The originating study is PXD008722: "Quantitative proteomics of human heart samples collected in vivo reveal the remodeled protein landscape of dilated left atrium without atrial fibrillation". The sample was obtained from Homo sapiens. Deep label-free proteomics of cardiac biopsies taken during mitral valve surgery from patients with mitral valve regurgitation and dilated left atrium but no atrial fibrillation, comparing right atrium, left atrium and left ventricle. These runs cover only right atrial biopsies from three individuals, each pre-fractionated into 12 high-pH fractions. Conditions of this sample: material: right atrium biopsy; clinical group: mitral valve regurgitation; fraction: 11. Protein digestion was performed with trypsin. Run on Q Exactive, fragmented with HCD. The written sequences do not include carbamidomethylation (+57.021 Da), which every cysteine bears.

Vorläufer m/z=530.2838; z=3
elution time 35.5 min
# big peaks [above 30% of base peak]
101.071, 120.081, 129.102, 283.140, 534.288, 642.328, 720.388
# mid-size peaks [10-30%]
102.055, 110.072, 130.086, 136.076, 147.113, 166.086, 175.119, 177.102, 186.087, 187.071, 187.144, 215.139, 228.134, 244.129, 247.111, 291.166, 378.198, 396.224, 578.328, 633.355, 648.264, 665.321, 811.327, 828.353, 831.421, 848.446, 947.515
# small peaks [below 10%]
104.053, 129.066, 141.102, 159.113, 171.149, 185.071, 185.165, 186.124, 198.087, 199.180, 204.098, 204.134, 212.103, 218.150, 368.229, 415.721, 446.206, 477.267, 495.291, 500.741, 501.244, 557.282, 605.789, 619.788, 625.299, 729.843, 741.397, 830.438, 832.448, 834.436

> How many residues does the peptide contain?
The peptide has 16 residues.

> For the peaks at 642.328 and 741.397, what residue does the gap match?
The spacing comes out at 99.069. That corresponds to valine (V), residue mass 99.068.

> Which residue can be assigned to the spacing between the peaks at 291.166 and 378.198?
Gap: 87.032 | Match: serine (S) | Residue mass: 87.032

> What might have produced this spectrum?
VM[+15.9949]PNAIVQSVGVSSGK
How sure: confident, 99%
Not ruled out: none in contention

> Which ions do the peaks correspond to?
* 101.071 = imm Q
* 104.053 = imm M
* 129.102 = y1-H2O+
* 130.086 = y1-NH3+
* 147.113 = y1+
* 186.124 = y2-H2O+
* 204.134 = y2+
* 244.129 = internal SVG
* 247.111 = b2+
* 283.140 = internal PNA
* 291.166 = y3+
* 378.198 = y4+
* 396.224 = internal PNAI
* 415.721 = y9-H2O++
* 477.267 = y5+
* 495.291 = internal PNAIV
* 534.288 = y6+
* 578.328 = b6-CH4SO+
* 625.299 = b6-NH3+
* 633.355 = y7+
* 642.328 = b6+
* 720.388 = y8+
* 741.397 = b7+
* 830.438 = y9-H2O+
* 831.421 = y9-NH3+
* 848.446 = y9+
* 947.515 = y10+